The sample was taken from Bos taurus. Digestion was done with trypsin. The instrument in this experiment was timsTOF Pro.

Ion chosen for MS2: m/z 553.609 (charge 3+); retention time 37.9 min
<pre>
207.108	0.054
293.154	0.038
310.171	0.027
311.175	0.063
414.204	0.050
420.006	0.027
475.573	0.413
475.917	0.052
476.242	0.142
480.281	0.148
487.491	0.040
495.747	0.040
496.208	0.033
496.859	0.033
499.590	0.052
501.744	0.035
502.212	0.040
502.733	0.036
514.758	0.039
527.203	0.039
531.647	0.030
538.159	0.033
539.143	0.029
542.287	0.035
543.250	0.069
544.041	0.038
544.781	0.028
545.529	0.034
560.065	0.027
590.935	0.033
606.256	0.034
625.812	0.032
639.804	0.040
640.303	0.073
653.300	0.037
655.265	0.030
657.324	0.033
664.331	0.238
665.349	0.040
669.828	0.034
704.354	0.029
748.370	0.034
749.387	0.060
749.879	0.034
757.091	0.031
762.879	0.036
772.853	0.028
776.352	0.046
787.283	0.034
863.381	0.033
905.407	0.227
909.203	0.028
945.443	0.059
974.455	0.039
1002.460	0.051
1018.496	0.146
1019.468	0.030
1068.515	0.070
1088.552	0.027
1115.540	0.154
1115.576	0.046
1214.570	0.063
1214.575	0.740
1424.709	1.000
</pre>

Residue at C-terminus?
Lysine, i.e. K.

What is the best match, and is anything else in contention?
YAPIEGNRYDGIYK, probability 0.99

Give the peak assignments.
207.108 -> a2 | 293.154 -> y2-NH3 | 310.171 -> y2 | 475.573 -> y12³⁺ | 480.281 -> y4 | 514.758 -> y8²⁺ | 664.331 -> y11²⁺ | 704.354 -> y12-NH3²⁺ | 748.370 -> y13²⁺ | 1068.515 -> y9-NH3 | 1214.575 -> y10 | 1424.709 -> y12